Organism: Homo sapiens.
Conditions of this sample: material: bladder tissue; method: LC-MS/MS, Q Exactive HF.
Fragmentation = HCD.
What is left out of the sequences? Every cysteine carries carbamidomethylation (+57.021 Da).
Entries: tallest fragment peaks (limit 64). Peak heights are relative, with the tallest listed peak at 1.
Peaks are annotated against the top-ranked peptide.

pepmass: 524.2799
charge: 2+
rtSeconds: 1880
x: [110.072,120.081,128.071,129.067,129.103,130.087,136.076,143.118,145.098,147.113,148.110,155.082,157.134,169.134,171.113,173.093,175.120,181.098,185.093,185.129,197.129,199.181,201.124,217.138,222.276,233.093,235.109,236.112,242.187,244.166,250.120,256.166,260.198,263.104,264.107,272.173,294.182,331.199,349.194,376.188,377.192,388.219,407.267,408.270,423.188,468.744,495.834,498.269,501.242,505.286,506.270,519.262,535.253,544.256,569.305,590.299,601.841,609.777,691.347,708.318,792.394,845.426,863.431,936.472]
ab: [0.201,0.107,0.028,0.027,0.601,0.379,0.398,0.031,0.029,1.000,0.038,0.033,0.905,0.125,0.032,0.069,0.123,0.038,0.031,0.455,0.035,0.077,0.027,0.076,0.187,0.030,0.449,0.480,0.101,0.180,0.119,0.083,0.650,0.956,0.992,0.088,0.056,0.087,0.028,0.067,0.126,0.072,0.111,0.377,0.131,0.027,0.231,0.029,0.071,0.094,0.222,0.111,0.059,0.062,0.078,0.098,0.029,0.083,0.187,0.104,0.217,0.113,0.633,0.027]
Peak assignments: {"147.113": "y1 +K", "244.166": "y2 +P", "331.199": "y3 +S", "388.219": "y4 +G", "519.262": "y5 +M", "590.299": "y6 +A", "691.347": "y7 +T", "792.394": "y8 +T", "863.431": "y9 +A", "185.129": "b2 +AI", "256.166": "b3 +A", "129.103": "y1-H2O", "130.087": "y1-NH3", "845.426": "y9-H2O", "157.134": "a2"}
Peptide matches:
#1 AIATTAMGSPK: confident, 99%
Modifications: none
Calculated monoisotopic mass: 1046.5430 Da
Matched intensity: 40%
Cleavages seen: 9 of 10
From protein: Tenascin (TNC, P24821)
Protein's organism: Homo sapiens
Measured neutral mass: 1046.545 Da